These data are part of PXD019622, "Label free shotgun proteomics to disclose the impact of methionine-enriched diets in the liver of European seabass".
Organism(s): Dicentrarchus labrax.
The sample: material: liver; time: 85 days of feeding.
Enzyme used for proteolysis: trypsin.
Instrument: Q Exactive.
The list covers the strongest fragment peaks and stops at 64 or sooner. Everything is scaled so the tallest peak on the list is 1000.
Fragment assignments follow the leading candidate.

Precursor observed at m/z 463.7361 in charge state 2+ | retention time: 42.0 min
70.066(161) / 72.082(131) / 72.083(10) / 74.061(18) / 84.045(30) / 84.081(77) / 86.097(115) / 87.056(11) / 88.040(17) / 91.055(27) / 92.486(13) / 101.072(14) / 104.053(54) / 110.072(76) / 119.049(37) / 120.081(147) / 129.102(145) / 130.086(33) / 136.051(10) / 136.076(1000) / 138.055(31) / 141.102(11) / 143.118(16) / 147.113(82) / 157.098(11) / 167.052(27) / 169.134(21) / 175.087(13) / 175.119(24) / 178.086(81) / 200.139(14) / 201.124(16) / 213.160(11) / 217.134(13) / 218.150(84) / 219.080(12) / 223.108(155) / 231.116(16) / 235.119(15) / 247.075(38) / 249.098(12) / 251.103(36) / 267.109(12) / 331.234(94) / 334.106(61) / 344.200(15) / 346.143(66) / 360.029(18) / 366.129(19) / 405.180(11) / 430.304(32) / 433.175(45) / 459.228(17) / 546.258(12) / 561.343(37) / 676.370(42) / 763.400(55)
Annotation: 147.11 -> y1, 218.15 -> y2, 331.23 -> y3, 430.30 -> y4, 561.34 -> y5, 676.37 -> y6, 763.40 -> y7, 251.10 -> b2, 366.13 -> b3, 129.10 -> y1-H2O, 130.09 -> y1-NH3, 200.14 -> y2-H2O, 201.12 -> y2-NH3, 223.11 -> a2, 213.16 -> internal-VL, 219.08 -> internal-DM-CO, 231.12 -> internal-MV, 247.08 -> internal-DM, 334.11 -> internal-SDM, 344.20 -> internal-MVL, 346.14 -> internal-DMV, 433.18 -> internal-SDMV, 459.23 -> internal-DMVL, 72.08 -> imm(V), 84.08 -> imm(K-NH3), 86.10 -> imm(L/I), 88.04 -> imm(D), 104.05 -> imm(M), 136.08 -> imm(Y)
Call: YSDMVLAK
Match confidence: 99%
Lower-ranked matches: n/a
PTMs: none | Precursor mass error: -0.3 ppm | Intensity explained: 74% | Backbone bonds with an ion: 7 of 7 | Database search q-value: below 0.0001 | Species: Dicentrarchus labrax